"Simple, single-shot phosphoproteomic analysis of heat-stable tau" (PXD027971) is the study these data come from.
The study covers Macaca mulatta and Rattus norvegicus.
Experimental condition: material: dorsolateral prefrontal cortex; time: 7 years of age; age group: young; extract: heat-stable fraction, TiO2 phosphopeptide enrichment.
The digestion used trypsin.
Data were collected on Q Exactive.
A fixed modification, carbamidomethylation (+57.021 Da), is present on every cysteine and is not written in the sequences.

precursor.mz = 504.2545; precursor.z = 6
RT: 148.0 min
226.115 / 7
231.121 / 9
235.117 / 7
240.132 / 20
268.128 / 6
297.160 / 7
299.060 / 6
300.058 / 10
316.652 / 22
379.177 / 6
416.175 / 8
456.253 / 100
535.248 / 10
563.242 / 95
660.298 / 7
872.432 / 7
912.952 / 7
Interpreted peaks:
456.25 → y4
297.16 → y5²⁺
416.18 → b4
563.24 → b5
660.30 → b6
379.18 → b7²⁺
535.25 → a5
235.12 → int. PH
240.13 → int. PAA
Likeliest peptide: GDKDFPPAAAQVAHQKPHASMDKHPSPR (possible, 60%); anything else (possible, 40%)